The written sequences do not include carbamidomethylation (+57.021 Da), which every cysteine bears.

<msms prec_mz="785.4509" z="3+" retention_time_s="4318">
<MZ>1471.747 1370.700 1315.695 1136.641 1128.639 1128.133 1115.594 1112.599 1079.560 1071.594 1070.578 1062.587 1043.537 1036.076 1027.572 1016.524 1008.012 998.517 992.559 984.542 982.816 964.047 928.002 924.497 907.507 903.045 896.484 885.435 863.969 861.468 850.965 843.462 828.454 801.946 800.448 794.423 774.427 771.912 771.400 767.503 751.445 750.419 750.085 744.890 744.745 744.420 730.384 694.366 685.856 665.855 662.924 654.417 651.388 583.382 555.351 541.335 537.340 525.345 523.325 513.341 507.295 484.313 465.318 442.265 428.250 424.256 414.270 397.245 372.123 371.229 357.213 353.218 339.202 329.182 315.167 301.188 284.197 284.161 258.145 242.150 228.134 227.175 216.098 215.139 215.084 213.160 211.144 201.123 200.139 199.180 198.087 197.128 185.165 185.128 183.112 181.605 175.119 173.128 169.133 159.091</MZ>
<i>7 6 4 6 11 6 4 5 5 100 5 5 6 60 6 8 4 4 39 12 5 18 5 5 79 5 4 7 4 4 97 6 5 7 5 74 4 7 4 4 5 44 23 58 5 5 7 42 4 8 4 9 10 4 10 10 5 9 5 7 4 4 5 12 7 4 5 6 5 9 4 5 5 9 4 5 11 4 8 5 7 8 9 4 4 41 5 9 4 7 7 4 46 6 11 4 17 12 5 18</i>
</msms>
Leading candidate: VLASGLLLVTGPFALNSCPLRR (confident)
Elemental formula: C106H180N30O28S
Calculated monoisotopic mass: 2353.3304 Da
Share of listed intensity explained: 71%
Cleavages seen: 12 of 21
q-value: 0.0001
Observed mass: 2353.331 Da
Residues the ladder does not order: P12-R21
Ions assigned:
  1071.594 y20^2
  850.965 y15^2
  907.507 y16^2
  794.423 y14^2
  1036.076 y19^2
  744.890 y13^2
  185.165 a2
  694.366 y12^2
  213.160 b2
  992.559 y18^2
  964.047 y17^2
  175.119 y1
  173.128 int. VT-CO
  183.112 int. VT-H2O
  1128.639 y21^2+i
  284.197 b3
  541.335 b6
  329.182 int. LASG
  201.123 int. VT
  371.229 b4
  654.417 b7
  216.098 int. ASG
  227.175 int. LL
  258.145 int. SGL
  665.855 y11^2
  428.250 b5
  228.134 int. LN
  198.087 int. ASG-H2O
  1471.747 y13-NH3
  885.435 y7-NH3
  513.341 a6
  199.180 int. LL-CO
  185.128 int. LA
  1128.133 y21^2
  1370.700 y12-NH3
  1027.572 y19-NH3^2
  353.218 b4-H2O
  1062.587 y20-H2O^2
  523.325 b6-H2O
  211.144 int. PL
  200.139 int. LN-CO
  767.503 b8
  998.517 y8-NH3
  685.856 y12-NH3^2
  315.167 int. LNS

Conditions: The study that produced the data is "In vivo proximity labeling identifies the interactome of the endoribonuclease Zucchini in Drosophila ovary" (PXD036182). Organism: Drosophila melanogaster. Protease: trypsin. Note that the data were acquired on Orbitrap Eclipse with HCD fragmentation.